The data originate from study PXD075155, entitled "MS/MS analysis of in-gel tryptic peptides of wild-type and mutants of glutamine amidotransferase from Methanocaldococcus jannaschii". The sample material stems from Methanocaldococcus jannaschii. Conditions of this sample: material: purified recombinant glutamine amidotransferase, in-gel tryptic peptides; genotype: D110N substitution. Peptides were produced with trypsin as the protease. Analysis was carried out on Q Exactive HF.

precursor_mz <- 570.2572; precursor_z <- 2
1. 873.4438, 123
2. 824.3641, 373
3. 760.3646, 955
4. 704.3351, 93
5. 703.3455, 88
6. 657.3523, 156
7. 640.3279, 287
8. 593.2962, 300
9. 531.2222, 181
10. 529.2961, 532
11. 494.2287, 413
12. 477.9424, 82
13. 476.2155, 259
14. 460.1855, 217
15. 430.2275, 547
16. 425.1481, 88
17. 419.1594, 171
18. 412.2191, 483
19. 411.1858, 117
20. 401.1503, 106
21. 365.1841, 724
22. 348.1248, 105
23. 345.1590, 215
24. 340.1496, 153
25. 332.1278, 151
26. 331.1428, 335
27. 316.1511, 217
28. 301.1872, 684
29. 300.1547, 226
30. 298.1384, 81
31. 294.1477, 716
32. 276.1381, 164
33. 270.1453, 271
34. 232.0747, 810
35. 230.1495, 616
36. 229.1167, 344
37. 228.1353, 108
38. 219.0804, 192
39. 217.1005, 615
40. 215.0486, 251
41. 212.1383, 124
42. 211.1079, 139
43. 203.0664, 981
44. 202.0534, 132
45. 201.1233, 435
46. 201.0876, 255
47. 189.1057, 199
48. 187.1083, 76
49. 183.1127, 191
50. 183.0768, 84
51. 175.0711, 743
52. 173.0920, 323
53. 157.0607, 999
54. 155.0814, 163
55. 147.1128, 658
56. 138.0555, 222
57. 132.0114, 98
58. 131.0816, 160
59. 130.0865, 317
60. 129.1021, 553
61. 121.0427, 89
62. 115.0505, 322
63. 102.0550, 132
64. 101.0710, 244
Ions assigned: 203.0664: b2, 760.3646: y7-CH4SO, 175.0711: a2, 365.1841: y3, 294.1477: y2, 301.1872: y3-CH4SO, 147.1128: y1, 230.1495: y2-CH4SO, 129.1021: y1-H2O, 430.2275: y4-CH4SO, 529.2961: y5-CH4SO, 494.2287: y4, 824.3641: y7, 331.1428: internal CQV, 130.0865: y1-NH3, 593.2962: y5, 476.2155: y4-H2O, 101.0710: immonium Q, 300.1547: internal VEA, 460.1855: internal DICQ, 316.1511: b3, 345.1590: internal ICQ, 419.1594: b4, 276.1381: y2-H2O, 657.3523: y6-CH4SO, 332.1278: internal DIC, 102.0550: immonium E, 873.4438: y8-CH4SO, 401.1503: b4-H2O, 348.1248: internal EAM(+15.99), 704.3351: y6-NH3, 703.3455: y6-H2O, 298.1384: b3-H2O
Proposed sequence: SDICQVEAM(+15.99)K (near certain)
PTMs: oxidation on M9
Chemical formula: C45H78N12O18S2
Mass error: +0.0 ppm
Cleavages seen: 8 of 9
Source protein: GMP synthase [glutamine-hydrolyzing] subunit A (guaAA, Q58970)
Position in protein: 142-151
Taxon: Methanocaldococcus jannaschii
Specificity: one end was not made by the enzyme